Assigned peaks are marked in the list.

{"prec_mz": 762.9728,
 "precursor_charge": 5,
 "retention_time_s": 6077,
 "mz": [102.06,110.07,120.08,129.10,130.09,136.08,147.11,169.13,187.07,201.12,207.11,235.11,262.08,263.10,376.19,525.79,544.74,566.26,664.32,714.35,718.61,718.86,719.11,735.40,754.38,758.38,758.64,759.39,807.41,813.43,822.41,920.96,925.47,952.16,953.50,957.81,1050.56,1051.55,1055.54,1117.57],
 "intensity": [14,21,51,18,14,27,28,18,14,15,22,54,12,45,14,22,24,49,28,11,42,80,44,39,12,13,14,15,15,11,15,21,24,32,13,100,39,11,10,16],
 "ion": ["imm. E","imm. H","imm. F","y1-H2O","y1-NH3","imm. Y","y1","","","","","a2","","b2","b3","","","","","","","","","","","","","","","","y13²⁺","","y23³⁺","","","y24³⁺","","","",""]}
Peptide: DFISFGSGEPPASEYHSFVLYHNNSPRWSELLK
Est. probability: 60%
Also possible: something else (prob. 40%)

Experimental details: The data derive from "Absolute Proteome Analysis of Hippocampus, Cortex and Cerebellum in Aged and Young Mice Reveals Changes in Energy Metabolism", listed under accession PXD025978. The sample originates from Mus musculus. Sample conditions: strain: C57BL/10J; extract: SDS lysate, MED FASP LysC and trypsin digest. Enzyme used for proteolysis: trypsin. For these measurements the instrument was Q Exactive HF and fragmentation was done by HCD.